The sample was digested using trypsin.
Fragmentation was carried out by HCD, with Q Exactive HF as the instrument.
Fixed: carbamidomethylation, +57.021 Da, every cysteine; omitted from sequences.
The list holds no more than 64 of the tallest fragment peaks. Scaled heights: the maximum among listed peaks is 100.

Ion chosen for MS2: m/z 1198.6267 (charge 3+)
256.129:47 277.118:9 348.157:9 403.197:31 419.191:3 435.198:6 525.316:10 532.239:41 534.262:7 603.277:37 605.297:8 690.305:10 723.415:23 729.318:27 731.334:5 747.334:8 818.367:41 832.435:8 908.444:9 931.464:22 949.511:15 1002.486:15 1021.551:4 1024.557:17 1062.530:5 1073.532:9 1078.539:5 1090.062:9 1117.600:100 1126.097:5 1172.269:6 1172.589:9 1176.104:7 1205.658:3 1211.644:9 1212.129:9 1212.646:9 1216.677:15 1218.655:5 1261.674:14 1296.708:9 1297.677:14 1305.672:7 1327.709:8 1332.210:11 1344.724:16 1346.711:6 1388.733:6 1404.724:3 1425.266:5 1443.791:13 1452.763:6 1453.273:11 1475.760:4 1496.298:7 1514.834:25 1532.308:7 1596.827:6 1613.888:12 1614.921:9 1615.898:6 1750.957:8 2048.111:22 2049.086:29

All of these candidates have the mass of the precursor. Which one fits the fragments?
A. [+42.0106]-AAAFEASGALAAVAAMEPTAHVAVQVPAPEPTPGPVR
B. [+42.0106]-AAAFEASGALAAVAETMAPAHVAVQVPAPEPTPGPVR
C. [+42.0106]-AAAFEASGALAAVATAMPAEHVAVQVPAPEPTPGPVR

Best fit: C

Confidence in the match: firm
Peaks accounted for: 256.129: b3, 277.118: FE internal, 348.157: AFE internal, 403.197: b4, 419.191: AAFE internal, 435.198: PAEH internal, 525.316: y5, 532.239: b5, 603.277: b6, 690.305: b7, 723.415: y7, 729.318: b8-18, 747.334: b8, 818.367: b9, 931.464: b10, 949.511: y9, 1002.486: b11, 1024.557: y20^2, 1073.532: b12, 1090.062: y21^2, 1117.600: y11, 1172.589: b13, 1176.104: y23^2, 1211.644: y24^2, 1216.677: y12, 1296.708: y26^2, 1327.709: y13-17, 1332.210: y27^2, 1344.724: y13, 1388.733: y28^2, 1443.791: y14, 1452.763: y30^2, 1453.273: y30^2+i, 1475.760: b31-18^2, 1496.298: y31^2, 1514.834: y15, 1613.888: y16, 1750.957: y17, 2048.111: y20